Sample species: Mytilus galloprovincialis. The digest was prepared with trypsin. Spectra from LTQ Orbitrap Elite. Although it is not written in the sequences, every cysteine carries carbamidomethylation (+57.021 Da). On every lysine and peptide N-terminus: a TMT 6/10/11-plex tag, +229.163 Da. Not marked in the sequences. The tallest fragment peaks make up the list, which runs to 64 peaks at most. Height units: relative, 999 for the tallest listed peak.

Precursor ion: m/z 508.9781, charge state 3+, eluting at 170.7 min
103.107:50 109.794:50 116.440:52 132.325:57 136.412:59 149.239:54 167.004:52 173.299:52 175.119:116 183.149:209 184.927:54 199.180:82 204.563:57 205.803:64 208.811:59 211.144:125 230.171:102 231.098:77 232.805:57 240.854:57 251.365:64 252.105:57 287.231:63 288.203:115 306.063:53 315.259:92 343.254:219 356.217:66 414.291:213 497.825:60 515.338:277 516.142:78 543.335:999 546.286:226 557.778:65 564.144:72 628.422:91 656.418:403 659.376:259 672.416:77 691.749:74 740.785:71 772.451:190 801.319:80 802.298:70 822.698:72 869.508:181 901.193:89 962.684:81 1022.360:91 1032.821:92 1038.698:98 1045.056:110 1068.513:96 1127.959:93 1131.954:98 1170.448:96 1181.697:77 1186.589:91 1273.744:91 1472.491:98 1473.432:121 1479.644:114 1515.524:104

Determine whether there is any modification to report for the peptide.
None.

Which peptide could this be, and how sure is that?
1) IAELPLIEELR - 0.99

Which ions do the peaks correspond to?
b3 543.335; b4 656.418; a3 515.338; y5 659.376; y4 546.286; b1 343.254; b2 414.291; LP-CO internal 183.149; y6 772.451; y7 869.508; LP internal 211.144; y1 175.119; y2 288.203; whole tag 230.171; a1 315.259; a4 628.422; LIE internal 356.217

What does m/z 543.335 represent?
m/z 543.335 is identified as b3, representing the first 3 residues (IAE), charge 1+.

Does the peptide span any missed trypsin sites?
None were missed.

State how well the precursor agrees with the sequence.
A theoretical m/z of 508.9781 puts the error at -0.1 ppm.